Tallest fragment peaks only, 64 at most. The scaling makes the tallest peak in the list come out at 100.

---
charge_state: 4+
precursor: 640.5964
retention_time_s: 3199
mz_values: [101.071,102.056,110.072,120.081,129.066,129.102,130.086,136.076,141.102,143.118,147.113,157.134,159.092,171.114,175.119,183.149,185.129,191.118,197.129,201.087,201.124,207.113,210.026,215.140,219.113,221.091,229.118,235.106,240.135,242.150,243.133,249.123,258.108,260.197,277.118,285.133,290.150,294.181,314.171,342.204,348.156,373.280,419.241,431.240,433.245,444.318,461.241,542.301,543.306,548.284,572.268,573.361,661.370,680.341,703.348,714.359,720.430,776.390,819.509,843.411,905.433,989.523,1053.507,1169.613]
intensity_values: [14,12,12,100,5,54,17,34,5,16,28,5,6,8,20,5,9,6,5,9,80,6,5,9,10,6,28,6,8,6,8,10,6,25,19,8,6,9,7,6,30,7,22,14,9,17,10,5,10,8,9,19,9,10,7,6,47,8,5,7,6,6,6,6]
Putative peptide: DIIEKDELNVKQEDAVFEAILK - 99%
Modifications: none
Formula: C114H187N27O39
Theoretical neutral mass: 2558.3479 Da
Intensity explained: 67%
Protein's organism: Homo sapiens
Neutral mass: 2558.356 Da
Fragment assignments: y1 = 147.113; y2 = 260.197; y3 = 373.280; y4 = 444.318; y5 = 573.361; y6 = 720.430; b2 = 229.118; b3 = 342.204; b7 = 843.411; b10 = 1169.613; y1-H2O = 129.102; y1-NH3 = 130.086; b9-NH3 = 1053.507; a2 = 201.124; AV-CO internal = 143.118; AI-CO internal = 157.134; AV internal = 171.114; AI internal = 185.129; EA internal = 201.087; IE-CO internal = 215.140; IE internal = 243.133; FE-CO internal = 249.123; QE internal = 258.108; FE internal = 277.118; EAI internal = 314.171; FEA internal = 348.156; FEAI internal = 461.241; imm(Q) = 101.071; imm(E) = 102.056; imm(F) = 120.081

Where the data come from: The analysed material came from Homo sapiens. The sample: material: ejaculated spermatozoa. The protease here was trypsin. Fragmentation by HCD.